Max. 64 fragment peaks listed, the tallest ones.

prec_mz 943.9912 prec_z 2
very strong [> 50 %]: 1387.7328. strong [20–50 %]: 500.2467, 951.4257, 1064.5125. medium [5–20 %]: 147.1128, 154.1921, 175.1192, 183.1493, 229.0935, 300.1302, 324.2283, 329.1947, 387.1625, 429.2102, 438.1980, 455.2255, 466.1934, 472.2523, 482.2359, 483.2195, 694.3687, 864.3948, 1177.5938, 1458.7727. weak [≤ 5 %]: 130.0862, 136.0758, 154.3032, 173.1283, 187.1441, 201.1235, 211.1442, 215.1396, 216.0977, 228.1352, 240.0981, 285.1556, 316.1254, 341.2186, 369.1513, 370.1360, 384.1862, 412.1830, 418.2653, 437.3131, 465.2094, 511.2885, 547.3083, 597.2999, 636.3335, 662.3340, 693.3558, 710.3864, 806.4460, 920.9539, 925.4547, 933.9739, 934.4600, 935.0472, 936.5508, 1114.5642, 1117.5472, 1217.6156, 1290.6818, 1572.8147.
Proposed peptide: LSNNAPIILSSDDESALK (0.99)
Modifications: none
Calculated mass: 1885.9633 Da
Error: +2.4 ppm
Intensity explained: 76%
Bond coverage: 13 of 17
Identified fragments:
1387.7328: y13
500.2467: b5
951.4257: y9
1064.5125: y10
1177.5938: y11
483.2195: b5-NH3
387.1625: internal SNNA
472.2523: a5
1458.7727: y14
694.3687: y13^2
429.2102: b4
147.1128: y1
229.0935: internal NN
324.2283: internal PII
300.1302: internal NNA
482.2359: b5-H2O
183.1493: internal PI-CO
864.3948: y8
201.1235: b2
693.3558: b7-NH3
1572.8147: y15
1290.6818: y12
412.1830: b4-NH3
211.1442: internal PI
806.4460: b8-NH3
130.0862: y1-NH3
710.3864: b7
662.3340: y6
418.2653: y4
316.1254: internal SNN
936.5508: b9
597.2999: b6
437.3131: internal PIIL
547.3083: y5
173.1283: a2

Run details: This one is from Drosophila melanogaster. Experimental condition: strain: S2R+; material: cells; genotype: control knockdown (lacZ dsRNA). Proteolytic enzyme: trypsin. The peptide ions were fragmented by HCD; the mass spectrometer was Q Exactive Plus.